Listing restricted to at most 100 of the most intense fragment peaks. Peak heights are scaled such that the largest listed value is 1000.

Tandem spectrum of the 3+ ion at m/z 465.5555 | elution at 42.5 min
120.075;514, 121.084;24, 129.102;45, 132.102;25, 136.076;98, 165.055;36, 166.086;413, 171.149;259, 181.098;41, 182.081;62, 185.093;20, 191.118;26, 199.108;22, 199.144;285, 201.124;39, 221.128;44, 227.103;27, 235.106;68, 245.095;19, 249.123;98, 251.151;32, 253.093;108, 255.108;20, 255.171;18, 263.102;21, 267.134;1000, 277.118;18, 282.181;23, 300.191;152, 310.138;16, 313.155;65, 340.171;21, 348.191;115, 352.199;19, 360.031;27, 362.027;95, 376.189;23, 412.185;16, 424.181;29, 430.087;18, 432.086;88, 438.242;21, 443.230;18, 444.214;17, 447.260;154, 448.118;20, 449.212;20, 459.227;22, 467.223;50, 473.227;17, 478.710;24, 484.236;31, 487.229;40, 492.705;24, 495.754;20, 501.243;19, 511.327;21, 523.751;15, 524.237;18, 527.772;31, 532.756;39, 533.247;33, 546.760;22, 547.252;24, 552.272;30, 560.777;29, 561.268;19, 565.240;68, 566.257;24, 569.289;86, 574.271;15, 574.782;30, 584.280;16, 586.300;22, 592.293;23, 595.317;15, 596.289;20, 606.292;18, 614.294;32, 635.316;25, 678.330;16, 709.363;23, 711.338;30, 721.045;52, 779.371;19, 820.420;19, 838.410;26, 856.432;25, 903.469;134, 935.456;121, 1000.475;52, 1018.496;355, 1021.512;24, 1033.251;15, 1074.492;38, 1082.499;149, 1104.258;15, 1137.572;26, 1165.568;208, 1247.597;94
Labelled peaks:
166.086,y1 +F
313.155,y2 +F
565.240,y4 +HD
678.330,y5 +I
779.371,y6 +T
1021.512,y8 +NK
1247.597,y10 +PE
245.095,b2 +M(+15.99)P
484.236,b8++
1082.499,b9 +D
181.098,b2-CH4SO
310.138,b3-CH4SO
424.181,b4-CH4SO
903.469,b8-CH4SO
1018.496,b9-CH4SO
1165.568,b10-CH4SO
Ranked matches: {"M(+15.99)PENKTIHDFF": "90%"}
Molecular formula: C63H91N15O19S | Calculated mass: 1393.6336 Da | Share of listed intensity explained: 25% | Backbone bonds with an ion: 9 of 10 | Precursor neutral mass: 1393.645 Da | Residues whose order the peaks leave open: N4-K5

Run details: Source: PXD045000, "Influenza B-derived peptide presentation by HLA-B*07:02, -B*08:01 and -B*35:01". Biological source: Homo sapiens. Recorded for this sample: strain: C1R.B*35:01; material: B-lymphoblastoid cells; genotype: transfected with HLA-B*35:01; treatment: uninfected; extract: HLA class I peptides immunopurified with W6/32 antibody; fraction: pool 5. Digestion protocol: none (no protease). Instrument for these spectra: Q Exactive.